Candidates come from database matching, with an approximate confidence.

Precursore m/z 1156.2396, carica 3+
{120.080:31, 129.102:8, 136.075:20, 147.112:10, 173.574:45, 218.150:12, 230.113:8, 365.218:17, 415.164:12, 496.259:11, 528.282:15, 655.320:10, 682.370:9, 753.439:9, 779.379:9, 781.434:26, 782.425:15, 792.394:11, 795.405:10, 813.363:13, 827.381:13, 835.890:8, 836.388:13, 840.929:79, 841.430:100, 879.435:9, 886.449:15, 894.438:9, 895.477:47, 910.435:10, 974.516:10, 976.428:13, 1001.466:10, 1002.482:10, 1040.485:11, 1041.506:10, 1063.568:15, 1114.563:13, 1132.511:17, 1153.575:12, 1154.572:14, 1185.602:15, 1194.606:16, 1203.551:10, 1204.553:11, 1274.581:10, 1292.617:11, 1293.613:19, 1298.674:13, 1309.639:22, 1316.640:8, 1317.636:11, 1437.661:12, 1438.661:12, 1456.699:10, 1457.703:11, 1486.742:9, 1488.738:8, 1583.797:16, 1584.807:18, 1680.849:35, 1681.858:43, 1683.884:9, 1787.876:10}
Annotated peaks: {"imm(F)": 120.08, "y1-H2O": 129.10, "imm(Y)": 136.08, "y1": 147.11, "y2": 218.15, "TQ internal": 230.11, "y3": 365.22, "PAMD internal": 415.16, "PPGML internal": 496.26, "y4": 528.28, "b12²⁺": 655.32, "b6": 682.37, "a7": 753.44, "b14²⁺": 779.38, "b7": 781.43, "y14²⁺": 792.39, "y15²⁺": 840.93, "y15²⁺ 13C": 841.43, "y7": 886.45, "b8": 895.48, "b9-H2O": 974.52, "y8": 1001.47, "b10": 1063.57, "y9": 1114.56, "y10": 1185.60, "b11": 1194.61, "b12-NH3": 1292.62, "y11": 1298.67, "b12": 1309.64, "b13": 1456.70, "b13 13C": 1457.70, "y13": 1486.74, "y14": 1583.80, "y14 13C": 1584.81, "y15": 1680.85, "y15 13C": 1681.86}
Rank 1: LGFINHVNPAMDFTQTPPGMLALDNMLYFAK
Estimated confidence: high
Modifications: none; Elemental formula: C159H240N38O43S3; Calculated monoisotopic mass: 3465.6924 Da; Mass error: +1.3 ppm; Share of listed intensity explained: 67%; Cleavages seen: 20 of 30; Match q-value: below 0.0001; Source protein: Engulfment and cell motility protein 1 (Elmo1, Q8BPU7); Position in protein: 359-389; Neutral mass: 3465.697 Da

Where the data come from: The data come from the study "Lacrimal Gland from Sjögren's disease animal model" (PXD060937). Species: Mus musculus. Recorded for this sample: material: lacrimal gland; strain: NOR/LtJ (NOD-derived); health: Sjögren's disease model (dry eye); time: 38 weeks of age; extract: urea lysate, S-Trap tryptic digest. Cleaved with trypsin. For these measurements the instrument was Orbitrap Fusion ETD and fragmentation was done by HCD.